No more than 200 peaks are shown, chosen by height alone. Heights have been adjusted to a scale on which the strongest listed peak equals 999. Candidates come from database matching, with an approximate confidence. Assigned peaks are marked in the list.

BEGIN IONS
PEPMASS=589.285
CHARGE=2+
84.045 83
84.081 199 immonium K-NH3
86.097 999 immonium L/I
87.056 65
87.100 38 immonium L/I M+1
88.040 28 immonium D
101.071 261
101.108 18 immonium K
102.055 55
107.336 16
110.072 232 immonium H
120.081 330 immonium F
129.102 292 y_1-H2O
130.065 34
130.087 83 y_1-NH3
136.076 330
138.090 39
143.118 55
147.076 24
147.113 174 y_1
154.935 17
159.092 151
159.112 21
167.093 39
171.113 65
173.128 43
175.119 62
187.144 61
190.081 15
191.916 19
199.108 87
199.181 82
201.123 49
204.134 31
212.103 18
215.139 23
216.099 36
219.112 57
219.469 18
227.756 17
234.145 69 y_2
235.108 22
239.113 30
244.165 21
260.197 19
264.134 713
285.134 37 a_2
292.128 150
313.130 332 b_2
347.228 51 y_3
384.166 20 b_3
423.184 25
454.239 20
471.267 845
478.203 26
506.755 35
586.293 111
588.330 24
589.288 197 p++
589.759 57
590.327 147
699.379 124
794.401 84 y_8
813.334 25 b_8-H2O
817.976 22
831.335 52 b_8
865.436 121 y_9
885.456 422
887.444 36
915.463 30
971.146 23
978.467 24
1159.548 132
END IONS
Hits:
* [+27.9949]-FHAGFAGDLSK (prob. 0.85)
PTMs: formylation on the N-terminus
Matched intensity: 41%
Backbone bonds with an ion: 5 of 10
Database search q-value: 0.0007
Precursor neutral mass: 1176.555 Da

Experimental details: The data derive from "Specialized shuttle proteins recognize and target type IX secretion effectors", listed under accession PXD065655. The sample was taken from Flavobacterium johnsoniae. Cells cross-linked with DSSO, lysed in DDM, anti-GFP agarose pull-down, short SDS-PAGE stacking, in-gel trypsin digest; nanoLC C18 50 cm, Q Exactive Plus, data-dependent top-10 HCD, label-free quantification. Recorded for this sample: strain: CJ1827 (streptomycin-resistant derivative of ATCC 17061); material: cell lysate; medium: Casitone Yeast Extract (CYE); extract: anti-GFP co-immunoprecipitation after DSSO cross-linking. The proteins were cleaved with trypsin. Analysis was carried out on Q Exactive Plus. The peak lists were processed by MaxQuant, which moves fragments of known charge to their 1+ m/z.